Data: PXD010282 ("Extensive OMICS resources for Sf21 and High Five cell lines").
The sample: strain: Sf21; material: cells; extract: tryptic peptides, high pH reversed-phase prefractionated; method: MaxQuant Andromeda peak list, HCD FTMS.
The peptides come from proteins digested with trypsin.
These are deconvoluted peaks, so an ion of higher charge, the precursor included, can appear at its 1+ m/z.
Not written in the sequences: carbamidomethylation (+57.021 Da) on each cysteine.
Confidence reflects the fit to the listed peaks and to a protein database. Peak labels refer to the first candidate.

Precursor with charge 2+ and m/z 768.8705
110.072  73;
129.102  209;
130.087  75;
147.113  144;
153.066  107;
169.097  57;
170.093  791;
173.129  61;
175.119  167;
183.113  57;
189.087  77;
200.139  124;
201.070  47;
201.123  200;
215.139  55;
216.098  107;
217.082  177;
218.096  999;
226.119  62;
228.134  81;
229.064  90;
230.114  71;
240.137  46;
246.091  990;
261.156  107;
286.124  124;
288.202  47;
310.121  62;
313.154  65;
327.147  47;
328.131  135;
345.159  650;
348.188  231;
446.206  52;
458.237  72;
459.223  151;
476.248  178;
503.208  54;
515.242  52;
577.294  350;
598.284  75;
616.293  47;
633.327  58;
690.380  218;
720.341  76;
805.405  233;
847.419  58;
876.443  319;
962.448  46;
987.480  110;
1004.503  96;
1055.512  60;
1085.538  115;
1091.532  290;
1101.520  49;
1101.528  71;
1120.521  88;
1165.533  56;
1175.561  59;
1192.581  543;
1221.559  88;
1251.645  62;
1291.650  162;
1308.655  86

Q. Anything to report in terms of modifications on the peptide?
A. Negative.

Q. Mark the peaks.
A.
147.11  y1+
261.16  y2+
348.19  y3+
476.25  y4+
577.29  y5+
690.38  y6+
805.41  y7+
876.44  y8+
1004.50  y9+
1091.53  y10+
1192.58  y11+
1291.65  y12+
246.09  b2+
345.16  b3+
446.21  b4+
129.10  y1-H2O+
130.09  y1-NH3+
458.24  y4-H2O+
459.22  y4-NH3+
987.48  y9-NH3+
1175.56  y11-NH3+
229.06  b2-NH3+
327.15  b3-H2O+
328.13  b3-NH3+
218.10  a2+
173.13  internal VT-CO
183.11  internal VT-H2O
189.09  internal TS
201.12  internal VT
215.14  internal LT
216.10  internal SQ
230.11  internal TQ

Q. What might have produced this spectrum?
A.
1. NMVTSQADLTQSNK (99%)